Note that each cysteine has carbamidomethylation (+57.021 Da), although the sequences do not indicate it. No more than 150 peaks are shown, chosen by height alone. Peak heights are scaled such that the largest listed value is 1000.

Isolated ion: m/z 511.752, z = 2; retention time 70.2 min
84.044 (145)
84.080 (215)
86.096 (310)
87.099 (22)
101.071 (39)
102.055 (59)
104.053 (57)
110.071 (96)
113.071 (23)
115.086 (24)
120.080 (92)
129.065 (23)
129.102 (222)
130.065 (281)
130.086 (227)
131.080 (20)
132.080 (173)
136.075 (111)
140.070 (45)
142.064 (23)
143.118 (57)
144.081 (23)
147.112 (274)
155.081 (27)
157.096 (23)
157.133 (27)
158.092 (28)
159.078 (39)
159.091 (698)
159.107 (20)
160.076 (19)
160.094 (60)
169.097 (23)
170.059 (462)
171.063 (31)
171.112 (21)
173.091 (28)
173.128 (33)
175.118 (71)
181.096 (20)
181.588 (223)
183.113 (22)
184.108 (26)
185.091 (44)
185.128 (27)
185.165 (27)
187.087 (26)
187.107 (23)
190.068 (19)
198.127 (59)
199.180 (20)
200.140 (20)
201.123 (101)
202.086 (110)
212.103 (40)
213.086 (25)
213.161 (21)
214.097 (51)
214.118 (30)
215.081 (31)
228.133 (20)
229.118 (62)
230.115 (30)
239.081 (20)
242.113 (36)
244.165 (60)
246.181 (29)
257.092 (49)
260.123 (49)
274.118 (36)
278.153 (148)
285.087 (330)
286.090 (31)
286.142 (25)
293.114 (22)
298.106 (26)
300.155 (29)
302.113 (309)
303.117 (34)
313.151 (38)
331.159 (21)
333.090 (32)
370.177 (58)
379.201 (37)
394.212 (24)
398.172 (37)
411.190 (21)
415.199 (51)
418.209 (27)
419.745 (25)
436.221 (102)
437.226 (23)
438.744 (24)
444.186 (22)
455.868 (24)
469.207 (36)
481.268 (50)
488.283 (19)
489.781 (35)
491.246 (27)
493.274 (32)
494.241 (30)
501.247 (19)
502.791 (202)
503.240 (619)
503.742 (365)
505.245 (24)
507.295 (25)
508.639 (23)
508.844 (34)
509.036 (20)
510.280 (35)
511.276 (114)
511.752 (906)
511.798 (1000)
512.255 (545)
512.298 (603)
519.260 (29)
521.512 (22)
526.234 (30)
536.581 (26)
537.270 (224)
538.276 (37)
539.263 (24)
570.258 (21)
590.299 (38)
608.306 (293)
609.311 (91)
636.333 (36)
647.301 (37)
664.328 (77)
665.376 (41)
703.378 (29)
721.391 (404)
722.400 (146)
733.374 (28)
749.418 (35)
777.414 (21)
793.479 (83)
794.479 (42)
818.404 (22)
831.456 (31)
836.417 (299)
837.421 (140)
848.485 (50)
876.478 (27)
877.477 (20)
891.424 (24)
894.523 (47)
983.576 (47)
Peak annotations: 511.752 parent^2, 159.091 imm(W), 503.240 parent-NH3^2, 512.255 parent^2+i, 721.391 y7, 503.742 parent-NH3^2+i, 86.096 imm(L/I), 302.113 b2, 836.417 y8, 608.306 y6, 147.112 y1, 130.086 y1-NH3, 537.270 y5, 129.102 y1-H2O, 84.080 imm(K-NH3), 278.153 y2, 722.400 y7+i, 837.421 y8+i, 436.221 y4, 201.123 int. DL-CO, 609.311 y6+i, 229.118 int. DL, 160.094 imm(W)+i, 104.053 imm(M), 415.199 b3, 260.123 int. TGT, 212.103 int. ATG-H2O, 159.078 int. TG, 590.299 y6-H2O, 379.201 y3, 538.276 y5+i, 274.118 a2, 242.113 int. TGT-H2O, 303.117 b2+i, 230.115 int. ATG, 703.378 y7-H2O, 300.155 int. DLA, 519.260 y5-H2O, 173.091 int. AT, 157.133 int. LA-CO, 155.081 int. AT-H2O, 418.209 y4-H2O, 185.128 int. LA, 437.226 y4+i, 87.099 imm(L/I)+i, 818.404 y8-H2O, 331.159 int. ATGT, 131.080 int. TG-CO
Call: WDLATGTMK
Chance of being right: 99%
Not ruled out: none
Modifications: none; Elemental formula: C45H71N11O14S; Share of listed intensity explained: 53%; Backbone bonds with an ion: 8 of 8; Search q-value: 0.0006; Protein match: Hemopexin (HPX, P02790); Protein positions: 170-178; Peptide ends: one end was not made by the enzyme; Stretches of unproven order: none

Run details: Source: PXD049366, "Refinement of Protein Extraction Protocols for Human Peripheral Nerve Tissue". Organism: Homo sapiens. Cleavage enzyme: trypsin. Acquisition: HCD on Orbitrap Eclipse.